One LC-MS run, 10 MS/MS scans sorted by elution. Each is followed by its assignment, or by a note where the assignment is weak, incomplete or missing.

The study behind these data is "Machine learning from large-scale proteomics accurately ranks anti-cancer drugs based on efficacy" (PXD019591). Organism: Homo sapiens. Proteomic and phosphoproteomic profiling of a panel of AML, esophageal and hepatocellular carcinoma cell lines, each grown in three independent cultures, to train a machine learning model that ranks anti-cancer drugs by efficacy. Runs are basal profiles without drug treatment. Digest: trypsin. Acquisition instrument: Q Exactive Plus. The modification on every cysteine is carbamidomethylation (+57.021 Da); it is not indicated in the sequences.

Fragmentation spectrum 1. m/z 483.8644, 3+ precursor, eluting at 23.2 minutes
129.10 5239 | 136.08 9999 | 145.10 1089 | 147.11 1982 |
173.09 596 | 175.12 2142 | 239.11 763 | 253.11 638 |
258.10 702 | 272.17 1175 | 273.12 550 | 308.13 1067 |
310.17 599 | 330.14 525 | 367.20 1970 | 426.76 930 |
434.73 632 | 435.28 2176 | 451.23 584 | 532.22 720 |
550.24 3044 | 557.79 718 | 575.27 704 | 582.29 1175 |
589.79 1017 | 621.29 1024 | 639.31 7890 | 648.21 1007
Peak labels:
| m/z | ion |
|---|---|
| 147.11 | y1 +K |
| 310.17 | y2 +Y |
| 367.20 | y3 +G |
| 582.29 | y5 +SQ |
| 639.31 | y6 +G |
| 239.11 | b2 +TH |
| 648.21 | b6 |
| 129.10 | y1-H2O |
| 621.29 | y6-H2O |
| 308.13 | b3-H3PO4 |
| 550.24 | b6-H3PO4 |
| 273.12 | int GSQ |
| 136.08 | Y immonium |
Top hit: THS[Phospho]QGGYGSQGYK [90%] / T[Phospho]HSQGGYGSQGYK [10%]
These differ only in where the modification sits.
Modifications: phosphorylation on S3
Formula: C58H85N18O24P
Source protein: Phenylalanine--tRNA ligase alpha subunit (FARSA, Q9Y285)

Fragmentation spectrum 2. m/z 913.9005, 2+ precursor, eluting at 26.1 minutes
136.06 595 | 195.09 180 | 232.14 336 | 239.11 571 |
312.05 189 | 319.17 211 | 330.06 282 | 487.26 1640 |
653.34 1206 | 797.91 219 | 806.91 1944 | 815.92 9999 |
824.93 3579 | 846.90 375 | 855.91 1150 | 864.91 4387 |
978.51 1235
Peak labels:
| m/z | ion |
|---|---|
| 232.14 | y2 +GR |
| 319.17 | y3 +S |
| 487.26 | y5 +PA |
| 239.11 | b2 +TH |
| 653.34 | y7-H3PO4 |
| 978.51 | b10-H3PO4 |
| 864.91 | p-H3PO4++ |
Top hit: THTTALAGRS[Phospho]PS[Phospho]PASGR [80%] / THT[Phospho]TALAGRSPS[Phospho]PASGR [5%]
These differ only in where the modification sits.
Source protein: Serine/arginine repetitive matrix protein 2 (SRRM2, Q9UQ35)

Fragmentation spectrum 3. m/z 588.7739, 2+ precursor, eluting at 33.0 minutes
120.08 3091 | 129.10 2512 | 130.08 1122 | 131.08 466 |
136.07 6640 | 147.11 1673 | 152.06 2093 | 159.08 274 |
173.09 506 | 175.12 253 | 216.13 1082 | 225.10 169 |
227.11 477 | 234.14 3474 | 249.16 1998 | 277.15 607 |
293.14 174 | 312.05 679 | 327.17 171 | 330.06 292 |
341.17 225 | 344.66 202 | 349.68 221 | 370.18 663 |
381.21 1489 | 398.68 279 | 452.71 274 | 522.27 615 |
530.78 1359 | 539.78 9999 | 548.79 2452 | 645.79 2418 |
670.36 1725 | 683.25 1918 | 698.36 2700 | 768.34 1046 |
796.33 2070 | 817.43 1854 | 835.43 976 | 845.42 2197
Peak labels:
| m/z | ion |
|---|---|
| 147.11 | y1 +K |
| 234.14 | y2 +S |
| 381.21 | y3 +F |
| 683.25 | b6 |
| 796.33 | b7 +L |
| 129.10 | y1-H2O |
| 130.08 | y1-NH3 |
| 216.13 | y2-H2O |
| 835.43 | y8-H3PO4 |
| 227.11 | b2-NH3 |
| 370.18 | b4-H3PO4 |
| 293.14 | b6-H3PO4++ |
| 698.36 | b7-H3PO4 |
| 349.68 | b7-H3PO4++ |
| 845.42 | b8-H3PO4 |
| 768.34 | a7 |
| 539.78 | p-H3PO4++ |
| 120.08 | F immonium |
Top hit: SRGS[Phospho]TNLFSK [85%] / SRGST[Phospho]NLFSK [15%]
These differ only in where the modification sits.
Modifications: phosphorylation on S4
Formula: C46H78N15O19P
Source protein: MAP/microtubule affinity-regulating kinase 3 (MARK3, P27448)

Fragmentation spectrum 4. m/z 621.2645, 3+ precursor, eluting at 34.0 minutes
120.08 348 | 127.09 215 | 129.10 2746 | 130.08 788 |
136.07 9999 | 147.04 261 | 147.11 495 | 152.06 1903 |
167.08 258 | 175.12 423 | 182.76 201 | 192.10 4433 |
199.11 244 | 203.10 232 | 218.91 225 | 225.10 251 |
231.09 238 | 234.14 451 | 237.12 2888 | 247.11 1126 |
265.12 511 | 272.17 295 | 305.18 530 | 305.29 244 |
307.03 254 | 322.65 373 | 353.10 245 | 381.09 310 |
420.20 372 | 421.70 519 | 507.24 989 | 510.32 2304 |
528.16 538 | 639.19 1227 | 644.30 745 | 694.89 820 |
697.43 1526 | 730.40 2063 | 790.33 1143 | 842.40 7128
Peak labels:
| m/z | ion |
|---|---|
| 147.11 | y1 +K |
| 234.14 | y2 +S |
| 305.18 | y3 +A |
| 420.20 | y4 +D |
| 507.24 | y5 +S |
| 644.30 | y6 +H |
| 322.65 | y6++ |
| 842.40 | y8 +PT |
| 421.70 | y8++ |
| 265.12 | b2 +YT |
| 129.10 | y1-H2O |
| 790.33 | y13-H2O++ |
| 247.11 | b2-H2O |
| 237.12 | a2 |
| 528.16 | int FY[Phospho]H |
| 120.08 | F immonium |
Top hit: YTEFY[Phospho]HVPTHSDASK [95%]
Modifications: phosphorylation on Y5
Formula: C81H113N20O29P
Source protein: PDZ and LIM domain protein 5 (PDLIM5, Q96HC4)

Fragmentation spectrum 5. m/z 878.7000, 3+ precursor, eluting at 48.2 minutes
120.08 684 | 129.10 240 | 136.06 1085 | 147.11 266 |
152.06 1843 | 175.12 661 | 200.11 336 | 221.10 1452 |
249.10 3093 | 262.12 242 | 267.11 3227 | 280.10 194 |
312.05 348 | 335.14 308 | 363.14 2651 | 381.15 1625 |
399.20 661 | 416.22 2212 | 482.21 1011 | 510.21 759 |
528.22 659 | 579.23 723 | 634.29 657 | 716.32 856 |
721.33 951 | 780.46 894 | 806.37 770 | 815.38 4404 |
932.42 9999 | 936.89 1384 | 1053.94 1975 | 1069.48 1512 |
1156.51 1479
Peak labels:
| m/z | ion |
|---|---|
| 175.12 | y1 +R |
| 416.22 | y4 +PGS |
| 634.29 | y6 +SM |
| 721.33 | y7 +S |
| 932.42 | y9 +PN |
| 1069.48 | y10 +H |
| 1156.51 | y11 +S |
| 716.32 | y13++ +FQ |
| 815.38 | y15++ +PT |
| 936.89 | y16++ +Y[Phospho] |
| 1053.94 | y18++ +SF |
| 267.11 | b2 +EH |
| 381.15 | b3 +N |
| 528.22 | b4 +F |
| 399.20 | y4-NH3 |
| 806.37 | y15-H2O++ |
| 249.10 | b2-H2O |
| 363.14 | b3-H2O |
| 510.21 | b4-H2O |
| 262.12 | int NF |
| 120.08 | F immonium |
Top hit: EHNFSFY[Phospho]PTFQSHPNSSMPGSR [95%]
Modifications: phosphorylation on Y7
Formula: C113H157N32O38PS
Source protein: Receptor-type tyrosine-protein kinase FLT3 (FLT3, P36888)

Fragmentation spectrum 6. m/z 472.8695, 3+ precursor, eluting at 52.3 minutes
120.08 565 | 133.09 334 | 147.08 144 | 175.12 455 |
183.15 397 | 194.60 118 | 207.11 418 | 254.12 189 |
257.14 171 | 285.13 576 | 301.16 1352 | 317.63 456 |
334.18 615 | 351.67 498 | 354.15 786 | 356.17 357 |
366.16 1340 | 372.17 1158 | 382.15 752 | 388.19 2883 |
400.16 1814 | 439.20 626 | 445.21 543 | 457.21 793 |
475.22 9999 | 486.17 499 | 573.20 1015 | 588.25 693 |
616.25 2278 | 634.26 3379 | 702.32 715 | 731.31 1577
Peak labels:
| m/z | ion |
|---|---|
| 175.12 | y1 +R |
| 486.17 | y4 +SGS[Phospho] |
| 573.20 | y5 +S |
| 372.17 | b3 +SFH |
| 634.26 | b5 +FD |
| 317.63 | b5++ |
| 731.31 | b6 +P |
| 366.16 | b6++ |
| 301.16 | y3-H3PO4 |
| 388.19 | y4-H3PO4 |
| 194.60 | y4-H3PO4++ |
| 475.22 | y5-H3PO4 |
| 354.15 | b3-H2O |
| 616.25 | b5-H2O |
| 457.21 | b8-H2O++ |
| 207.11 | a2 |
| 257.14 | int FH-CO |
| 285.13 | int FH |
| 400.16 | int HFD |
| 120.08 | F immonium |
Top hit: SFHFDPLSSGS[Phospho]R [90%] / SFHFDPLSS[Phospho]GSR [5%]
These differ only in where the modification sits.
Modifications: phosphorylation on S11
Formula: C59H86N17O22P
Source protein: Palmitoyltransferase ZDHHC5 (ZDHHC5, Q9C0B5)

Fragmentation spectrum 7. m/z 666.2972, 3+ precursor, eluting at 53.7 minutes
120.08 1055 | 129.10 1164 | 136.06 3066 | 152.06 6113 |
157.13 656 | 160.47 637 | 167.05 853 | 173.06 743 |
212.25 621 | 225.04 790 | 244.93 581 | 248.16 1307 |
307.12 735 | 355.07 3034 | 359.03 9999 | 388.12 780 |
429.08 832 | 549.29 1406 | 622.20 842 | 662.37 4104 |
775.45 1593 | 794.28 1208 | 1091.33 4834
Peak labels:
| m/z | ion |
|---|---|
| 248.16 | y2 +TK |
| 549.29 | y5 +TAE |
| 662.37 | y6 +L |
| 775.45 | y7 +L |
| 129.10 | y1-H2O |
| 622.20 | b5-H2O |
| 1091.33 | b8-H2O |
Top hit: EEDEHPY[Phospho]ELLLTAETK [90%]
Modifications: phosphorylation on Y7
Formula: C84H130N19O35P
Source protein: Ankyrin repeat and SAM domain-containing protein 1A (ANKS1A, Q92625)

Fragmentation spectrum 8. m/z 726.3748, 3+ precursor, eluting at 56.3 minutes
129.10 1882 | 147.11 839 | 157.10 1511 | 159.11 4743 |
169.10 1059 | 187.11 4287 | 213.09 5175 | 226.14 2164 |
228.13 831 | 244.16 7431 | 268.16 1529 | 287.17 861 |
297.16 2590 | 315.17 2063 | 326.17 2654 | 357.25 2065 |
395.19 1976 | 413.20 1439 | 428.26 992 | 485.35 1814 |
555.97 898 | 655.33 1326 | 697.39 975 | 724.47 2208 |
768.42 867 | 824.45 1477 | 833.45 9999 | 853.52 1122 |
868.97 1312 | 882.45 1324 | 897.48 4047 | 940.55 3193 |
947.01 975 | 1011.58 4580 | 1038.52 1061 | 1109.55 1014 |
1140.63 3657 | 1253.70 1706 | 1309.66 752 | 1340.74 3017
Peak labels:
| m/z | ion |
|---|---|
| 147.11 | y1 +K |
| 244.16 | y2 +P |
| 357.25 | y3 +L |
| 485.35 | y4 +K |
| 1038.52 | y9 |
| 1109.55 | y10 +A |
| 882.45 | y16++ |
| 187.11 | b2 +VS |
| 129.10 | y1-H2O |
| 724.47 | y7-H3PO4 |
| 853.52 | y8-H3PO4 |
| 940.55 | y9-H3PO4 |
| 1011.58 | y10-H3PO4 |
| 1140.63 | y11-H3PO4 |
| 1253.70 | y12-H3PO4 |
| 1340.74 | y13-H3PO4 |
| 833.45 | y16-H3PO4++ |
| 868.97 | y17-H3PO4++ |
| 897.48 | y18-H3PO4++ |
| 947.01 | y19-H3PO4++ |
| 169.10 | b2-H2O |
| 268.16 | b3-H2O |
| 159.11 | a2 |
| 157.10 | int VG |
| 213.09 | int PD |
| 228.13 | int VGA |
| 315.17 | int SVGA |
| 326.17 | int PDL |
| 413.20 | int PDLS |
| 655.33 | int PDLSLE |
Top hit: VSVGAPDLSLEASEGS[Phospho]IKLPK [95%] / VSVGAPDLSLEAS[Phospho]EGSIKLPK [5%]
These differ only in where the modification sits.
Modifications: phosphorylation on S16
Formula: C92H158N23O35P
Source protein: Neuroblast differentiation-associated protein AHNAK (AHNAK, Q09666)

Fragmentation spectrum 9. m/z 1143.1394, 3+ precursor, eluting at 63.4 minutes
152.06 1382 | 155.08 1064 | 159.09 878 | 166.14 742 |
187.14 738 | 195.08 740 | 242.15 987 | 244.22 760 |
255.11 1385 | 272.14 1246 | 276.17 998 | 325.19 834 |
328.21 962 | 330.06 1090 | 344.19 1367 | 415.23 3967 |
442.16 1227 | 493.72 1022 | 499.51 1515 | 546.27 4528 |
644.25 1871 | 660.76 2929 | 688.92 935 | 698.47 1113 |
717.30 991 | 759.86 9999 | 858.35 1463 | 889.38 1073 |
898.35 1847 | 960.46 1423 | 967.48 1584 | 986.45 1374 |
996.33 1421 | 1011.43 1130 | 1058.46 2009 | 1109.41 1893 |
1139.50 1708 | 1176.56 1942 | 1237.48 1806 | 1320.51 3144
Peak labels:
| m/z | ion |
|---|---|
| 644.25 | y5 |
| 858.35 | y7 +DV |
| 1058.46 | y9 +SL |
| 272.14 | b2 +DR |
| 996.33 | b8 |
| 1109.41 | b9 +L |
| 1237.48 | b10 +Q |
| 344.19 | y3-H3PO4 |
| 415.23 | y4-H3PO4 |
| 546.27 | y5-H3PO4 |
| 1176.56 | y11-H3PO4 |
| 255.11 | b2-NH3 |
| 898.35 | b8-H3PO4 |
| 1011.43 | b9-H3PO4 |
| 1139.50 | b10-H3PO4 |
| 1320.51 | b11-H2O |
| 660.76 | b11-H2O++ |
| 717.30 | b12-H2O++ |
| 242.15 | int LQ |
Top hit: DRPSES[Phospho]DELQTIQEDSAATSESLDVMAS[Phospho]QK [45%] / DRPS[Phospho]ESDELQTIQEDSAATSESLDVMAS[Phospho]QK [40%]
These differ only in where the modification sits.
Source protein: Myelin basic protein (MBP, P02686)

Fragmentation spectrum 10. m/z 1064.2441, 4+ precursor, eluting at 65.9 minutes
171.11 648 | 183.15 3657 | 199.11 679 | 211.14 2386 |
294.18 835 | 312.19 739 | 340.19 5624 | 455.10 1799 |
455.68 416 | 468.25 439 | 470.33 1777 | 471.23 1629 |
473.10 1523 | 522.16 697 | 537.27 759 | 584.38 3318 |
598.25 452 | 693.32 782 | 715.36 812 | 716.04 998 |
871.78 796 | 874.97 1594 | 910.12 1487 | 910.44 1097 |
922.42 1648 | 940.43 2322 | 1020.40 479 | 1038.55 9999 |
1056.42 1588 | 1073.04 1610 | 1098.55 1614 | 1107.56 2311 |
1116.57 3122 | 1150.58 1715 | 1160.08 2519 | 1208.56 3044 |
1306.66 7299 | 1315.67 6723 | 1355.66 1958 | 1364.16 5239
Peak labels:
| m/z | ion |
|---|---|
| 470.33 | y4 |
| 584.38 | y5 +N |
| 874.97 | y16++ |
| 1038.55 | y19++ +PTE |
| 910.12 | y25+++ |
| 1056.42 | b10 |
| 1073.04 | y20-H3PO4++ |
| 1116.57 | y21-H3PO4++ |
| 1160.08 | y22-H3PO4++ |
| 1315.67 | y25-H3PO4++ |
| 1355.66 | y25-H2O++ |
| 522.16 | b5-H2O |
| 171.11 | int PT-CO |
| 183.15 | int PI-CO |
| 199.11 | int PT |
| 211.14 | int PI |
| 294.18 | int PTL-H2O |
| 312.19 | int PTL |
| 340.19 | int PIE |
| 468.25 | int QPIE |
| 471.23 | int PIEM |
Top hit: SSS[Phospho]PTSSLTQPIEMPTLSSS[Phospho]PTEERPTVGPGQQDNPLLK [30%] / SS[Phospho]SPTSSLTQPIEMPTLSSS[Phospho]PTEERPTVGPGQQDNPLLK [5%] / S[Phospho]SSPTSSLTQPIEMPTLSSS[Phospho]PTEERPTVGPGQQDNPLLK [5%]
These differ only in where the modification sits.